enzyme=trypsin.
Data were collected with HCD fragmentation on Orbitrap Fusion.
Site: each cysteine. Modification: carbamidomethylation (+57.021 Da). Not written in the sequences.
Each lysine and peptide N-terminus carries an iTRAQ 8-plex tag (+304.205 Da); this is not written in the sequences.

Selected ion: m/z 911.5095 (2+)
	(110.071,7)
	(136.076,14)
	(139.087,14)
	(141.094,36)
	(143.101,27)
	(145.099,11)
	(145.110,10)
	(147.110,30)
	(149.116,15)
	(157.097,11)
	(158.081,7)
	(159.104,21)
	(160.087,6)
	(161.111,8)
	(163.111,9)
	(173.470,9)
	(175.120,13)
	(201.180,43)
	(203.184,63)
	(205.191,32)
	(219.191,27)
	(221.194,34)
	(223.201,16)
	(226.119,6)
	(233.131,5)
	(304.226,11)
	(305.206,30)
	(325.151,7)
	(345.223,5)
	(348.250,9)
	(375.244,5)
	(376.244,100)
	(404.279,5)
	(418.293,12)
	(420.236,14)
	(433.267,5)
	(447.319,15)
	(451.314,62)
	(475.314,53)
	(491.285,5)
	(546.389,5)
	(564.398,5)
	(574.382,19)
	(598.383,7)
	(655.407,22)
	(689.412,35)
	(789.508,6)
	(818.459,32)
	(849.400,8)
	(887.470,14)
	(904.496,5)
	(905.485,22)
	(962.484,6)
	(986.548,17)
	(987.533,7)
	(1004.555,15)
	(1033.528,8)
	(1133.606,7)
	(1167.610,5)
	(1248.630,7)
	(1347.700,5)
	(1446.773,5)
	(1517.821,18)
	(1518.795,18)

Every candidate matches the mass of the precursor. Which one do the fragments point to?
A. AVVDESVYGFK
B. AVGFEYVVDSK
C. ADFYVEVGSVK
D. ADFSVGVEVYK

Answer: A (AVVDESVYGFK). Tally of matched b and y ions: 15 for A, 5 for B, 4 for C and 4 for D.

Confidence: 0.99
Identified fragments:
451.31 y1
598.38 y2
655.41 y3
1133.61 y7
1248.63 y8
1347.70 y9
1446.77 y10
376.24 b1
475.31 b2
574.38 b3
689.41 b4
818.46 b5
905.49 b6
1004.56 b7
1167.61 b8
987.53 y6-NH3
887.47 b6-H2O
986.55 b7-H2O
348.25 a1
447.32 a2
546.39 a3
136.08 imm. Y